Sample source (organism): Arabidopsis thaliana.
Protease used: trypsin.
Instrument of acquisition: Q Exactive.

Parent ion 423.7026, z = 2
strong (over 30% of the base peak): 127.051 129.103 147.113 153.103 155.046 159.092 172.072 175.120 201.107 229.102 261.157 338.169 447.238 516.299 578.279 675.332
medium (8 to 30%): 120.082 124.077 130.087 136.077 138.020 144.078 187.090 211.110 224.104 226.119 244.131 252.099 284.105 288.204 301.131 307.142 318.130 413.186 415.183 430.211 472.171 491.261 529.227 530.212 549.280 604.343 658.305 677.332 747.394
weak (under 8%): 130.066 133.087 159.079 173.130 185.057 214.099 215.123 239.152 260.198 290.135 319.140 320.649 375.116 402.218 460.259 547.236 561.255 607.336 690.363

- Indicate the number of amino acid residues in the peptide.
  It has 7 residues.

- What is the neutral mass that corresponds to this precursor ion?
  Multiplying (m/z − 1.00728) by 2 gives a neutral mass of 845.391 Da.

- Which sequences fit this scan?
  GNPMWNK
Estimated probability: 0.99

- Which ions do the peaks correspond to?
  447.238: y3, 675.332: y5, 578.279: y4, 155.046: b2-NH3, 338.169: y5++, 129.103: y1-H2O, 229.102: internal PM, 261.157: y2, 201.107: internal PM-CO, 172.072: b2, 147.113: y1, 159.092: imm W, 130.087: y1-NH3, 415.183: internal PMW, 252.099: b3-NH3, 301.131: internal WN, 529.227: internal NPMW, 430.211: y3-NH3, 244.131: y2-NH3, 318.130: internal MW, 144.078: a2, 658.305: y5-NH3, 561.255: y4-NH3, 290.135: internal MW-CO

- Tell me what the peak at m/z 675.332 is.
  The peak at m/z 675.332 is assigned to y5, which represents the last 5 residues (PMWNK), charge 1+.